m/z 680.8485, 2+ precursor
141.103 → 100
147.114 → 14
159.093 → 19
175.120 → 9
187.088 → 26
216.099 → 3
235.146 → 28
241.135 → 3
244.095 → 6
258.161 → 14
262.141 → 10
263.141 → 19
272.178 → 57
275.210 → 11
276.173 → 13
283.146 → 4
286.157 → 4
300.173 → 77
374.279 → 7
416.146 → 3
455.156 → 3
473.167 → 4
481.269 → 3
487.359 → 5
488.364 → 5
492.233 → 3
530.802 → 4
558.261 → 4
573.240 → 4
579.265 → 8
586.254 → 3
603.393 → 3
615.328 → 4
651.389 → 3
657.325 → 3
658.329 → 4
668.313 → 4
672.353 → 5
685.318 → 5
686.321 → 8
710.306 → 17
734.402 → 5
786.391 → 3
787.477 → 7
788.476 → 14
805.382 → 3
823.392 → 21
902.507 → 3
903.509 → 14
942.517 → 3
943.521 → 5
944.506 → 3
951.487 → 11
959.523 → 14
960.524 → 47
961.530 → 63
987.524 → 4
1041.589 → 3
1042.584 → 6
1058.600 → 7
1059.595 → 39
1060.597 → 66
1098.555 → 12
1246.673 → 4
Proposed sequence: VYFKIMSTEDK - 99%
Elemental formula: C62H97N13O19S
Monoisotopic mass: 1359.6744 Da
Explained intensity: 17%
Backbone bonds with an ion: 8 of 10
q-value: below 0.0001
Residues the ladder does not order: V1-Y2, T8-E9
Marked peaks:
141.103 → 100 none
147.114 → 14 y1
159.093 → 19 none
175.120 → 9 none
187.088 → 26 none
216.099 → 3 none
235.146 → 28 a2
241.135 → 3 none
244.095 → 6 none
258.161 → 14 none
262.141 → 10 y2
263.141 → 19 b2
272.178 → 57 none
275.210 → 11 none
276.173 → 13 none
283.146 → 4 none
286.157 → 4 none
300.173 → 77 none
374.279 → 7 none
416.146 → 3 none
455.156 → 3 none
473.167 → 4 none
481.269 → 3 none
487.359 → 5 none
488.364 → 5 none
492.233 → 3 y4
530.802 → 4 none
558.261 → 4 none
573.240 → 4 none
579.265 → 8 y5
586.254 → 3 none
603.393 → 3 none
615.328 → 4 none
651.389 → 3 b5
657.325 → 3 none
658.329 → 4 none
668.313 → 4 none
672.353 → 5 none
685.318 → 5 none
686.321 → 8 none
710.306 → 17 y6
734.402 → 5 none
786.391 → 3 none
787.477 → 7 none
788.476 → 14 none
805.382 → 3 y7-H2O
823.392 → 21 y7
902.507 → 3 none
903.509 → 14 none
942.517 → 3 none
943.521 → 5 none
944.506 → 3 none
951.487 → 11 y8
959.523 → 14 none
960.524 → 47 none
961.530 → 63 none
987.524 → 4 none
1041.589 → 3 none
1042.584 → 6 none
1058.600 → 7 none
1059.595 → 39 none
1060.597 → 66 none
1098.555 → 12 y9
1246.673 → 4 none

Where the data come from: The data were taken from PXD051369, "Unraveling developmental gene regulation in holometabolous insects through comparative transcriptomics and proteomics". Sampled organism(s): Bombyx mori. Conditions of this sample: material: whole animal; time: egg, freshly laid (white); stage: egg. Protease for the digest: trypsin. The mass spectrometer used was Orbitrap Exploris 480, with HCD as the fragmentation method.